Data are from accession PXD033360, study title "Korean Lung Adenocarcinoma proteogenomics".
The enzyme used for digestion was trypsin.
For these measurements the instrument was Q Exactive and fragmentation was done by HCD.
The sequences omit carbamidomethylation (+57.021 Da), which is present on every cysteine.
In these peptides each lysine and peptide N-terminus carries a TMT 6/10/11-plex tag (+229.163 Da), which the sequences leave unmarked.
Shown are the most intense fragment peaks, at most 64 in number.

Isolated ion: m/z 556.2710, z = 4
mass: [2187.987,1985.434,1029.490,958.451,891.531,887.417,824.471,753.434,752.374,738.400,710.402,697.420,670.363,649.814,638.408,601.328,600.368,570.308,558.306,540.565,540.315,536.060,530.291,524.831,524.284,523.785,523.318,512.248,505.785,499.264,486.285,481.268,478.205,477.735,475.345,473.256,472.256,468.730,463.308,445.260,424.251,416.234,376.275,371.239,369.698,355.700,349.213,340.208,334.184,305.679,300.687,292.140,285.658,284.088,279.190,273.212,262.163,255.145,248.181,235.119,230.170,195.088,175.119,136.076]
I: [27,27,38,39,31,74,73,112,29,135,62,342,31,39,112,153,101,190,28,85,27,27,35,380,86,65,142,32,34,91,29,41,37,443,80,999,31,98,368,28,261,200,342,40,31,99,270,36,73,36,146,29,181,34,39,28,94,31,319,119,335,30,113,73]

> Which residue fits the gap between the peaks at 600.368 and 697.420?
The gap equals 97.052 and corresponds to proline (P), which has a residue mass of 97.053.

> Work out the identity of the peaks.
376.275: y1 +K; 463.308: y2 +S; 600.368: y3 +H; 300.687: y3^2; 697.420: y4 +P; 349.213: y4^2; 499.264: y7^2 +GQD; 649.814: y10^2 +GED; 416.234: b2 +AD; 473.256: b3 +G; 570.308: b4 +P; 738.400: b6 +PA; 340.208: y4-H2O^2; 273.212: a1; 445.260: a3; 710.402: a6; 235.119: int PH; 478.205: int QDPH; 230.170: tag ion

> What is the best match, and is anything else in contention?
ADGPPAADGEDGQDPHSK
Posterior probability: 99%

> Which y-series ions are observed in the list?
y1, y2, y3, y4, y7 and y10.

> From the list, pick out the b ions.
b2, b3, b4 and b6.

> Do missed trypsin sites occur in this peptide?
There are none.